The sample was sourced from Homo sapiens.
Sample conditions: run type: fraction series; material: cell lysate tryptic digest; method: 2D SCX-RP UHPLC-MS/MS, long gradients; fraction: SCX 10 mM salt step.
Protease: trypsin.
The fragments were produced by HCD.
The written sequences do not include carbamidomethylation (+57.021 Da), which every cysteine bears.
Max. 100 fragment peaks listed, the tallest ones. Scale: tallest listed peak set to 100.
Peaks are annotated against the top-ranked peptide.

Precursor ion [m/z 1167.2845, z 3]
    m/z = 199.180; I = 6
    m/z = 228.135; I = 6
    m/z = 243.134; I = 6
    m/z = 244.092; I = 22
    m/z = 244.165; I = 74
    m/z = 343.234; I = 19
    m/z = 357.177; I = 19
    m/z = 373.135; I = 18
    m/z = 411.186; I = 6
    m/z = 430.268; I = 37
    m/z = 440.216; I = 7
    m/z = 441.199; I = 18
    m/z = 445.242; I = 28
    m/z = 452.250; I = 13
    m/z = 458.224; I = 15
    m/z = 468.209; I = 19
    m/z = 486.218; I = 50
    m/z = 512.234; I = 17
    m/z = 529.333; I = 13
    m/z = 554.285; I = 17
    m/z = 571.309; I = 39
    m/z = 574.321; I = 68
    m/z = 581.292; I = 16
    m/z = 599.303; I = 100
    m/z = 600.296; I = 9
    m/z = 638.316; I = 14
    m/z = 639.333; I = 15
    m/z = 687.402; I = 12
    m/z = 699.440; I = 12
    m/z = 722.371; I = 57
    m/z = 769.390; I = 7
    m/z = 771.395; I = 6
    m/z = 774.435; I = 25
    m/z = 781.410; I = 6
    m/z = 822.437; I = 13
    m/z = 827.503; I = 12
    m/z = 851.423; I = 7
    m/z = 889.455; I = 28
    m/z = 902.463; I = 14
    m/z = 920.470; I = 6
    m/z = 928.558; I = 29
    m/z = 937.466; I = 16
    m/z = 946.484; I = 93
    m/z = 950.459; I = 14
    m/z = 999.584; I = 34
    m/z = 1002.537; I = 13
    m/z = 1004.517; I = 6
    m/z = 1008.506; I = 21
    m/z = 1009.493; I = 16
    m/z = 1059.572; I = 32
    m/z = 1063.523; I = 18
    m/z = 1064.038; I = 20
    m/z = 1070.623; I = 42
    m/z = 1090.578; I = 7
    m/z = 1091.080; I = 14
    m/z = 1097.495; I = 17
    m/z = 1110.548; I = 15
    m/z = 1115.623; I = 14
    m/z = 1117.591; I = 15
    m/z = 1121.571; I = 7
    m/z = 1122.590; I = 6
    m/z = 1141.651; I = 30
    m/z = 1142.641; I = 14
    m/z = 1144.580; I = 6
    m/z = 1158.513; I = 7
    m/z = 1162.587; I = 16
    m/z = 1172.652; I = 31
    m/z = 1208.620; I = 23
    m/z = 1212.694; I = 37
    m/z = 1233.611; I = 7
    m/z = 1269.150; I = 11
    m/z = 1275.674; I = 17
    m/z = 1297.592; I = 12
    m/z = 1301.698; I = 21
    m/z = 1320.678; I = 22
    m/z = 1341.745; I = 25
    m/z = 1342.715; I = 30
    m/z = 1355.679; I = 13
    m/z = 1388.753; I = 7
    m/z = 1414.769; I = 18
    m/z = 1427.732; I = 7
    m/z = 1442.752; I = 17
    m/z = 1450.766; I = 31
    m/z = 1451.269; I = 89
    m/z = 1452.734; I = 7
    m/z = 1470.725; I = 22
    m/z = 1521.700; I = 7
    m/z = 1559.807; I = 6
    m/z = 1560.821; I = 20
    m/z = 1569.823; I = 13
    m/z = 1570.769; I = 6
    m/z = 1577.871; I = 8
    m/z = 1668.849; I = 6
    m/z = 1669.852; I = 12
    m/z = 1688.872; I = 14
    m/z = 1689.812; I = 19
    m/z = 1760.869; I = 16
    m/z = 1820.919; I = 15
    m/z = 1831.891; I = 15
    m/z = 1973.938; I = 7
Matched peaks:
244.165: y2
343.234: y3
430.268: y4
529.333: y5
699.440: y7
827.503: y8
928.558: y9
999.584: y10
1070.623: y11
1141.651: y12
1212.694: y13
1341.745: y14
1569.823: y16
1090.578: y22^2+
1451.269: y29^2+
244.092: b3
373.135: b4
486.218: b5
599.303: b6
1009.493: b10
1110.548: b11
1320.678: b13
1442.752: y29-NH3^2+
468.209: b5-H2O
581.292: b6-H2O
1470.725: b15-H2O
458.224: a5
571.309: a6
357.177: int. QN[+0.9840]L
411.186: int. PPES
512.234: int. PPEST
1091.080: y22^2+ 13C
Shortlist:
  GGEELLPPESTPIPANLSQN[+0.9840]LEAAAATQVAVSVPK (possible, 55%)
  GGEELLPPESTPIPAN[+0.9840]LSQNLEAAAATQVAVSVPK (unlikely, 25%)
  GGEELLPPESTPIPANLSQ[+0.9840]NLEAAAATQVAVSVPK (unlikely, 15%)
Too few site-determining ions to place the modification firmly.
Protein: Eukaryotic translation initiation factor 4 gamma 1 (EIF4G1, Q04637)
Protein positions: 479-513
Precursor neutral mass: 3498.832 Da